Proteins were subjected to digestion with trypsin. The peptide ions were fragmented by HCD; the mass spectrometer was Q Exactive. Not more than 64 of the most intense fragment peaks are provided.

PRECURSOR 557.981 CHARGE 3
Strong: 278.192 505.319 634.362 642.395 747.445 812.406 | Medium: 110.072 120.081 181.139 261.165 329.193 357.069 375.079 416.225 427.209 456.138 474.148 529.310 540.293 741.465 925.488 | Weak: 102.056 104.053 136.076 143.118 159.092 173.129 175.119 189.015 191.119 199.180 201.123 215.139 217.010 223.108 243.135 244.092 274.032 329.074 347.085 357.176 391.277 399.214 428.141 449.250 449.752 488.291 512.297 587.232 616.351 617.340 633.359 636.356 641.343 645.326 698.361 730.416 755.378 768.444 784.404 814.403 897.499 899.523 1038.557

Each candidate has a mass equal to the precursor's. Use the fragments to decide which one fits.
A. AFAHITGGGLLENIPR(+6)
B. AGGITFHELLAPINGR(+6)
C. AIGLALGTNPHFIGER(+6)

Candidate A. b and y ions matched: 13 for A, 1 for B and 1 for C.

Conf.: 99%
Fragment annotation:
102.056 immonium E
110.072 immonium H
120.081 immonium F
181.139 y1
191.119 a2
215.139 internal IT
243.135 internal LE
244.092 internal EN
261.165 y2-NH3
278.192 y2
357.176 internal LEN
391.277 y3
399.214 a4
427.209 b4
488.291 y4-NH3
505.319 y4
512.297 a5
540.293 b5
616.351 y5-H2O
617.340 y5-NH3
634.362 y5
641.343 b6
698.361 b7
730.416 y6-NH3
747.445 y6
755.378 b8
812.406 b9
897.499 a10
925.488 b10